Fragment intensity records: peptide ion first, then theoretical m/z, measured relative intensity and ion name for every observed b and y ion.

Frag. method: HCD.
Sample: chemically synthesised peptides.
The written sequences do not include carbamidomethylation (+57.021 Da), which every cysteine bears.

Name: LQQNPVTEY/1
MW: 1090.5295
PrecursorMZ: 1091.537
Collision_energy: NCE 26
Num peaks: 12
242.1499 8 b(2)
370.2085 9 b(3)
412.1714 7 y(3)
484.2514 30 b(4)
581.3042 7 b(5)
608.2926 100 y(5)
680.3726 30 b(6)
722.3356 19 y(6)
781.4203 17 b(7)
850.3941 10 y(7)
910.4629 35 b(8)
978.4527 2 y(8)

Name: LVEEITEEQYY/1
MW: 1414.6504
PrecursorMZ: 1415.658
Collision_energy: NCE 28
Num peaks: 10
213.1598 10 b(2)
342.2024 10 b(3)
345.1445 7 y(2)
471.2449 100 b(4)
584.3290 41 b(5)
685.3767 36 b(6)
814.4193 34 b(7)
943.4619 42 b(8)
1071.5204 39 b(9)
1234.5837 31 b(10)

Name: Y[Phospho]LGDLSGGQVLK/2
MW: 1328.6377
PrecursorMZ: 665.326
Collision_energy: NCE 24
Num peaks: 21
147.1128 10 y(1)
260.1969 9 y(2)
357.1210 35 b(2)
359.2653 5 y(3)
414.1425 6 b(3)
487.3239 1 y(4)
529.1694 21 b(4)
543.8113 6 y(11)(2+)
544.3453 5 y(5)
601.3668 26 y(6)
642.2535 16 b(5)
688.3988 55 y(7)
729.2855 5 b(6)
786.3069 1 b(7)
801.4828 27 y(8)
916.5098 15 y(9)
971.3870 3 b(9)
973.5313 100 y(10)
1070.4554 5 b(10)
1086.6154 1 y(11)
1183.5394 6 b(11)

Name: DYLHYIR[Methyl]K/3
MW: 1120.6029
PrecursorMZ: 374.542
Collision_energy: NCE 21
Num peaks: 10
279.0975 6 b(2)
297.1921 3 y(4)(2+)
317.2296 1 y(2)
365.7216 31 y(5)(2+)
422.2636 100 y(6)(2+)
430.3136 3 y(3)
488.2560 1 b(7)(2+)
503.7953 21 y(7)(2+)
593.3770 15 y(4)
730.4359 2 y(5)

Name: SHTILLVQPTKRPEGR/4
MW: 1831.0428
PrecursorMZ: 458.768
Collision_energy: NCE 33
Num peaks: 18
175.1190 12 y(1)
225.0982 14 b(2)
232.1404 18 y(2)
326.1459 9 b(3)
371.7196 6 y(6)(2+)
422.2434 10 y(7)(2+)
439.2299 12 b(4)
458.2358 79 y(4)
458.9454 9 b(12)(3+)
470.7698 100 y(8)(2+)
534.3105 10 b(14)(3+)
534.7991 19 y(9)(2+)
552.3140 28 b(5)
553.3176 11 b(15)(3+)
584.3333 16 y(10)(2+)
640.8753 8 y(11)(2+)
665.3981 19 b(6)
697.4174 4 y(12)(2+)

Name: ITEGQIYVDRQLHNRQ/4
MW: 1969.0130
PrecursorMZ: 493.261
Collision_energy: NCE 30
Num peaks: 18
215.1390 12 b(2)
443.5655 5 y(10)(3+)
476.2652 15 y(7)(2+)
481.2601 5 y(11)(3+)
518.6072 5 b(13)(3+)
533.7787 16 y(8)(2+)
542.9535 10 y(13)(3+)
554.2794 8 y(4)
583.3129 37 y(9)(2+)
585.9677 8 y(14)(3+)
619.6503 20 y(15)(3+)
664.8445 100 y(10)(2+)
721.3866 67 y(11)(2+)
777.4072 5 b(13)(2+)
785.4158 15 y(12)(2+)
805.4091 11 b(7)
813.9266 97 y(13)(2+)
878.4479 9 y(14)(2+)

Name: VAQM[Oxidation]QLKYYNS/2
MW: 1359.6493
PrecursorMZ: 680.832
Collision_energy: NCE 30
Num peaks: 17
106.0499 14 y(1)
171.1128 71 b(2)
220.0928 100 y(2)
299.1714 71 b(3)
383.1561 29 y(3)
446.2068 43 b(4)
489.7575 29 b(8)(2+)
574.2654 29 b(5)
595.7792 29 y(9)(2+)
674.3144 86 y(5)
687.3494 57 b(6)
787.3985 29 y(6)
815.4444 29 b(7)
978.5077 71 b(8)
1062.4924 43 y(8)
1141.5710 14 b(9)
1261.5881 29 y(10)

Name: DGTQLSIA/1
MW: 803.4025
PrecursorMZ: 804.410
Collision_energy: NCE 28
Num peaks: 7
274.1034 7 b(3)
402.1619 45 b(4)
403.2551 9 y(4)
515.2460 100 b(5)
531.3137 13 y(5)
602.2780 76 b(6)
715.3621 42 b(7)

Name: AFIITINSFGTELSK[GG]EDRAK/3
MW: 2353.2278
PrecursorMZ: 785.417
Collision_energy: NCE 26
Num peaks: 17
219.1128 21 b(2)
332.1969 21 b(3)
374.2510 2 y(3)
445.2809 4 b(4)
546.3286 4 b(5)
674.3468 2 y(11)(2+)
747.8810 4 y(12)(2+)
791.3970 8 y(13)(2+)
848.4185 28 y(14)(2+)
904.9605 28 y(15)(2+)
947.4905 4 y(7)
955.4843 100 y(16)(2+)
1012.0264 71 y(17)(2+)
1060.5746 2 y(8)
1068.5684 20 y(18)(2+)
1069.0498 18 b(18)(2+)
1347.6863 3 y(11)

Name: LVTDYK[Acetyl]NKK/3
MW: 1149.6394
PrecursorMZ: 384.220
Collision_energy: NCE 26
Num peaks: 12
147.1128 5 y(1)
213.1598 8 b(2)
275.2078 2 y(2)
361.7134 28 y(5)(2+)
389.2507 6 y(3)
419.2269 18 y(6)(2+)
469.7507 100 y(7)(2+)
519.2849 31 y(8)(2+)
559.3562 10 y(4)
722.4196 20 y(5)
837.4465 14 y(6)
938.4942 5 y(7)

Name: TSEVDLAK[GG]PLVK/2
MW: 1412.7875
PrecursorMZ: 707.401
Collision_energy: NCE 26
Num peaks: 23
147.1128 22 y(1)
189.0870 14 b(2)
246.1812 4 y(2)
318.1296 46 b(3)
417.1980 25 b(4)
456.3181 85 y(4)
499.3057 4 y(8)(2+)
532.2249 24 b(5)
548.8398 14 y(9)(2+)
613.3611 25 y(10)(2+)
634.3483 3 b(11)(2+)
645.3090 18 b(6)
656.8772 11 y(11)(2+)
698.4559 52 y(5)
716.3461 18 b(7)
769.4930 79 y(6)
882.5771 35 y(7)
958.4840 38 b(8)
997.6041 100 y(8)
1096.6725 36 y(9)
1168.6208 6 b(10)
1225.7151 8 y(10)
1267.6892 18 b(11)

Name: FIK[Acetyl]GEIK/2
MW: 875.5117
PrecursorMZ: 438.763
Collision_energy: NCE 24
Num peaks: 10
147.1128 7 y(1)
260.1969 14 y(2)
261.1598 15 b(2)
308.6869 3 y(5)(2+)
365.2289 10 y(6)(2+)
431.2653 10 b(3)
446.2609 20 y(4)
488.2867 1 b(4)
616.3665 100 y(5)
729.4505 16 y(6)

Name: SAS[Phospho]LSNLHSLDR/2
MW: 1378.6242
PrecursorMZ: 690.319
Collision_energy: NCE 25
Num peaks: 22
159.0764 9 b(2)
175.1190 38 y(1)
290.1459 15 y(2)
326.0748 8 b(3)
403.2299 13 y(3)
427.7276 6 y(7)(2+)
471.2436 17 y(8)(2+)
490.2620 71 y(4)
526.1909 6 b(5)
527.7856 90 y(9)(2+)
611.2848 87 y(10)(2+)
627.3209 100 y(5)
640.2338 3 b(6)
646.8033 4 y(11)(2+)
740.4050 26 y(6)
753.3179 12 b(7)
854.4479 40 y(7)
890.3768 23 b(8)
941.4799 89 y(8)
1054.5640 35 y(9)
1090.4929 3 b(10)
1205.5198 13 b(11)

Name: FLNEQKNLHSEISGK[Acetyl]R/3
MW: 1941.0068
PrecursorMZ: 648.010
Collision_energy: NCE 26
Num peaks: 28
175.1190 2 y(1)
261.1598 17 b(2)
375.2027 5 b(3)
402.2459 3 y(3)
478.2514 14 y(8)(2+)
489.2780 17 y(4)
504.2453 2 b(4)
534.7935 2 y(9)(2+)
562.7960 23 b(9)(2+)
591.8149 7 y(10)(2+)
602.3621 14 y(5)
606.3120 16 b(10)(2+)
632.3038 2 b(5)
655.8624 15 y(11)(2+)
670.8333 13 b(11)(2+)
719.8917 15 y(12)(2+)
727.3754 12 b(12)(2+)
731.4046 15 y(6)
760.3988 2 b(6)
770.8914 5 b(13)(2+)
784.4130 22 y(13)(2+)
818.4366 43 y(7)
841.4344 100 y(14)(2+)
874.4418 3 b(7)
897.9765 9 y(15)(2+)
955.4955 6 y(8)
987.5258 11 b(8)
1182.6226 2 y(10)